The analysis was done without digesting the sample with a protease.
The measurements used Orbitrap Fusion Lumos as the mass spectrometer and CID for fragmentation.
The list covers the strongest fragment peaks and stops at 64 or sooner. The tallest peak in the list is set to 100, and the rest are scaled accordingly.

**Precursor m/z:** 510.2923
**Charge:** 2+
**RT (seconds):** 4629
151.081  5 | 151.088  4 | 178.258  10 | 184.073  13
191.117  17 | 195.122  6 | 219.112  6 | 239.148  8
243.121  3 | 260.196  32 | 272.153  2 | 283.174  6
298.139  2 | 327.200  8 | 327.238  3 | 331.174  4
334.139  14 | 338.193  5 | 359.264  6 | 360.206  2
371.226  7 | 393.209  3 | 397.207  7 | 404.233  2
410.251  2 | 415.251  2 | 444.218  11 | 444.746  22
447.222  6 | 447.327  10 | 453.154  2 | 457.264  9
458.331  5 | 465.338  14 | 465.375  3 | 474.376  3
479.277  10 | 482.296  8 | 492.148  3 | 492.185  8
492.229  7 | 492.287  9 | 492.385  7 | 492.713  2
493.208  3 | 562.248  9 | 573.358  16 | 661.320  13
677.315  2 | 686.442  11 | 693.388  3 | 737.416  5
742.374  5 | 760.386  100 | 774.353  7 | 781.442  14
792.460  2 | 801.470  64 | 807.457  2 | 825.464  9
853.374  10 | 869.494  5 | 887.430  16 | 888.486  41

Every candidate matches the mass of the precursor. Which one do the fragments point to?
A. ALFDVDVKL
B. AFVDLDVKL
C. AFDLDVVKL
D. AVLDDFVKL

C, that is, AFDLDVVKL. How many b and y ions does each candidate match? 8 for A, 8 for B, 14 for C and 6 for D.

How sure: 0.99
Annotated peaks: 260.196 -> y2, 359.264 -> y3, 458.331 -> y4, 573.358 -> y5, 686.442 -> y6, 801.470 -> y7, 219.112 -> b2, 334.139 -> b3, 447.222 -> b4, 562.248 -> b5, 661.320 -> b6, 760.386 -> b7, 888.486 -> b8, 444.746 -> b8^2, 742.374 -> b7-H2O, 191.117 -> a2, 327.238 -> int(VVK)